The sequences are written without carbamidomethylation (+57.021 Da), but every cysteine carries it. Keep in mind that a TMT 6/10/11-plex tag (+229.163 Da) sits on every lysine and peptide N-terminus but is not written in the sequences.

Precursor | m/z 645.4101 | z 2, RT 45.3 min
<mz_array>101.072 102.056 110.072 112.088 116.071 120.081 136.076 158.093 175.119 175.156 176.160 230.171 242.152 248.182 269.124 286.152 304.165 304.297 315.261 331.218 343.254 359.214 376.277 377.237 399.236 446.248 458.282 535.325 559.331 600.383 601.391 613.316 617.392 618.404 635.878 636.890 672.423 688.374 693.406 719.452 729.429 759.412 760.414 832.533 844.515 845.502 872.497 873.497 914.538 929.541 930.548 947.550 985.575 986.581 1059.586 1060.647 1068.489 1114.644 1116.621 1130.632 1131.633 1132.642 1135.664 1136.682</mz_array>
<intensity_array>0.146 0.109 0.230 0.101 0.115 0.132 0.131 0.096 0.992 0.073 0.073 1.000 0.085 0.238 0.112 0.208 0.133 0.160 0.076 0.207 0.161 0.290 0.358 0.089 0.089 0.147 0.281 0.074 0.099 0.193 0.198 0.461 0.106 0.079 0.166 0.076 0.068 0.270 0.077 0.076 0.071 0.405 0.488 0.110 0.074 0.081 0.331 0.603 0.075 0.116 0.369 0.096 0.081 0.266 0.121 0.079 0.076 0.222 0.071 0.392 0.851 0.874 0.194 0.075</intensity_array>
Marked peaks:
* 376.28 = y1 +K
* 618.40 = y3 +LE
* 719.45 = y4 +T
* 832.53 = y5 +L
* 947.55 = y6 +D
* 343.25 = b1 +L
* 458.28 = b2 +D
* 672.42 = b4 +LT
* 914.54 = b6 +LE
* 600.38 = y3-H2O
* 929.54 = y6-H2O
* 930.55 = y6-NH3
* 315.26 = a1
* 636.89 = precursor-NH3^2
* 102.06 = imm(E)
* 230.17 = intact tag
Putative peptide: LDLTLEK (confident, 99%)
Modified residues: only the fixed ones
Elemental formula: C53[13C]8H106N10[15N]2O17
Monoisotopic mass: 1288.8008 Da
Precursor mass error: +3.8 ppm
Intensity explained: 23%
From protein: DNA-dependent protein kinase catalytic subunit (Prkdc, D3ZTN0)
Location: 579-585
Taxon: Rattus norvegicus
Precursor neutral mass: 1288.806 Da
Order not shown by the fragments: L5-E6
Probable co-eluting peptide: ESLEALLQR, 2+, precursor 644.38. Ions: y1 175.12, b2 446.25, b3 559.33, b4 688.37, y6 729.43, b5 759.41, b6 872.50, b7 985.58

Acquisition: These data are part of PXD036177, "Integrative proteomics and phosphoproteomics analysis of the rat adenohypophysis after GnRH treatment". This one is from Rattus norvegicus. Conditions of this sample: material: adenohypophysis; multiplexed conditions: negative control and GnRH (gonadorelin) treated. The enzyme used for digestion was trypsin. The peptide ions were fragmented by HCD; the mass spectrometer was Q Exactive HF.